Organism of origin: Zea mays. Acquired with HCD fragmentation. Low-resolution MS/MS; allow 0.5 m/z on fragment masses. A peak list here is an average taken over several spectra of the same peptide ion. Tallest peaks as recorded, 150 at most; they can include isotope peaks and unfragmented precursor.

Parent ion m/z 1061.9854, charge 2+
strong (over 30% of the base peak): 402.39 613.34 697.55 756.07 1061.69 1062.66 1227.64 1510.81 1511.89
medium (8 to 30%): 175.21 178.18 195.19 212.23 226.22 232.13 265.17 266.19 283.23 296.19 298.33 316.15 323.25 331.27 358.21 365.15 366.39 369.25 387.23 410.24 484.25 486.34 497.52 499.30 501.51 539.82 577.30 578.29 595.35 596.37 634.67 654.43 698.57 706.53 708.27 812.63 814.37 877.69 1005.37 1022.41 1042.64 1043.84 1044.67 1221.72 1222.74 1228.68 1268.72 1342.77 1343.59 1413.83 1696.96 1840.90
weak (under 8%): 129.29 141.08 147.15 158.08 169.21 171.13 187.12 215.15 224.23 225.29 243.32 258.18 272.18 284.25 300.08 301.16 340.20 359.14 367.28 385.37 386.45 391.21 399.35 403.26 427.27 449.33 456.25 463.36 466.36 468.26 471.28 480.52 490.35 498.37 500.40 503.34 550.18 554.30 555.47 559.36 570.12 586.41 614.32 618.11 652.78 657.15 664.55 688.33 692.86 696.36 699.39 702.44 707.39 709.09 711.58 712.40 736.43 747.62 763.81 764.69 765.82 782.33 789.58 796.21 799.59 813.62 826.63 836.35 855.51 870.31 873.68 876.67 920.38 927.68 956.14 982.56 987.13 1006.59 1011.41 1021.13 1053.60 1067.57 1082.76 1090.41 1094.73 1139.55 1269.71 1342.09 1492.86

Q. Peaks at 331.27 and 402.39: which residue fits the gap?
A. A gap of 71.12 fits alanine (A), residue mass 71.04.

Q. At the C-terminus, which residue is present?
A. R, arginine.

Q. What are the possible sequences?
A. NPAGSGEPADGQDDDPVVAVGR
Reliability: secure

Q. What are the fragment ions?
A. 175.21: y1 | 195.19: b2-NH3 | 212.23: b2 | 215.15: y2-NH3 | 232.13: y2 | 265.17: b3-H2O | 266.19: b3-NH3 | 283.23: b3 | 323.25: b4-NH3 | 331.27: y3 | 340.20: b4 | 385.37: y4-NH3 | 399.35: a5 | 402.39: y4 | 403.26: y4 iso1 | 410.24: b5-NH3 | 427.27: b5 | 456.25: a6 | 466.36: b6-H2O | 484.25: b6 | 501.51: y5 | 595.35: b7-H2O | 596.37: b7-NH3 | 613.34: b7 | 614.32: b7 iso1 | 697.55: y7 | 698.57: y7 iso1 | 756.07: y15 2+ | 812.63: y8 | 813.62: y8 iso1 | 927.68: y9 | 1005.37: y21 2+ | 1042.64: y10 | 1227.64: y12 | 1228.68: y12 iso1 | 1342.77: y13 | 1343.59: y13 iso1 | 1413.83: y14 | 1492.86: y15-H2O | 1510.81: y15 | 1511.89: y15 iso1 | 1696.96: y17 | 1840.90: y19

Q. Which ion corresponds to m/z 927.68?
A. The peak at m/z 927.68 is the ion y9, which here means the last 9 residues (DDPVVAVGR), charge 1+.

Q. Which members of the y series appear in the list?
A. y1, y2, y3, y4, y5, y7, y8, y9, y10, y12, y13, y14, y15, y17, y19 and y21.

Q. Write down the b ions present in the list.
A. b2, b3, b4, b5, b6 and b7.